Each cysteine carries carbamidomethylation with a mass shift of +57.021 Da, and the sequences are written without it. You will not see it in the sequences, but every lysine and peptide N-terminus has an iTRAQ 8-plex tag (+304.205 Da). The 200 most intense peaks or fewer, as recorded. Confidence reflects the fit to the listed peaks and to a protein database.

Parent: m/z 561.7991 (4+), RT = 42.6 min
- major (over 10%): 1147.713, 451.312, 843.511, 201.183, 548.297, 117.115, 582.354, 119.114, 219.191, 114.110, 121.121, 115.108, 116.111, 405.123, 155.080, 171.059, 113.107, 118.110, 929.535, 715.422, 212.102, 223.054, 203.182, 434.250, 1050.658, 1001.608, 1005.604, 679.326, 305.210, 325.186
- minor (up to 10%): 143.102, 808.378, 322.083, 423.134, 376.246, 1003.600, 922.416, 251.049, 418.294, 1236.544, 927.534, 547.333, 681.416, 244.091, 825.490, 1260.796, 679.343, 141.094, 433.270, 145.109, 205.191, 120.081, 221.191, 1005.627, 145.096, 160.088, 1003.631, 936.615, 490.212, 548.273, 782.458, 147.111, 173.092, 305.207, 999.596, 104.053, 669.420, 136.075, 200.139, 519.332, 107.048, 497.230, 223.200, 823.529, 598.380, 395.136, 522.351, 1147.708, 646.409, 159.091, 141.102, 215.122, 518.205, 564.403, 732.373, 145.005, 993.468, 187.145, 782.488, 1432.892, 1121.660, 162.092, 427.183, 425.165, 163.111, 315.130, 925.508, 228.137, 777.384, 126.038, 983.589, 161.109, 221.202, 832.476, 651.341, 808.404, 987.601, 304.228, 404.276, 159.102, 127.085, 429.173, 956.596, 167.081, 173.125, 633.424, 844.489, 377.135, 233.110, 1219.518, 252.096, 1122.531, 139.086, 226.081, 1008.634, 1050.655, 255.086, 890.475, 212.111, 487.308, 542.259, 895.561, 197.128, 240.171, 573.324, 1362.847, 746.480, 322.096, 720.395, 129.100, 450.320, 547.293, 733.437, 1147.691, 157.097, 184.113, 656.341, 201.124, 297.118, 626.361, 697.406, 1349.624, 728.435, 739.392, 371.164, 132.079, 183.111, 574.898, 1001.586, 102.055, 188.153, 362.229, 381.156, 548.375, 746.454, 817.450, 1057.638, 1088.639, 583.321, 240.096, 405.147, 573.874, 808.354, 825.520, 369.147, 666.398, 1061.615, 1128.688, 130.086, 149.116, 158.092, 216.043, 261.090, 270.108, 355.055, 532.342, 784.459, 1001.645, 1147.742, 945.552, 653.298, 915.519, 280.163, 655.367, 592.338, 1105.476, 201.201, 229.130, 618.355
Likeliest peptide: AGDMENAENILTVMK (99%)
Elemental formula: C81[13C]14H162N24[15N]2O31S2 | Explained intensity: 28% | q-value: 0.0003 | Protein match: Leucine-rich PPR motif-containing protein, mitochondrial (Lrpprc, Q6PB66) | Protein positions: 244-258 | Protein's organism: Mus musculus | Precursor neutral mass: 2243.167 Da | Stretches of unproven order: E8-N9
Labelled peaks:
102.055  Imm-E
104.053  Imm-M
113.107  tag reporter
114.110  tag reporter
115.108  tag reporter
116.111  tag reporter
117.115  tag reporter
118.110  tag reporter
119.114  tag reporter
121.121  tag reporter
305.210  whole tag
376.246  b1
433.270  b2
451.312  y1
548.297  b3
582.354  y2
626.361  y8++
651.341  a4
679.343  b4
681.416  y3
782.488  y4
808.378  b5
895.561  y5
922.416  b6
993.468  b7
1008.634  y6
1105.476  b8-NH3
1219.518  b9-NH3
1236.544  b9
1349.624  b10

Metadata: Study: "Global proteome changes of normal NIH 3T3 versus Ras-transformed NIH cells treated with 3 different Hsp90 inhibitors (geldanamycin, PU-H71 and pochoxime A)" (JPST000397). Organism(s): Mus musculus. Recorded for this sample: material: cultured fibroblast cells; time: 24 h treatment; medium: DMEM with 10% fetal bovine serum; mixed in run: normal NIH-3T3 and Ras-transformed NIH-3T3 cells treated with vehicle (DMSO), geldanamycin, PU-H71 or pochoxime A. Cleavage enzyme: trypsin. Source instrument: TripleTOF 5600.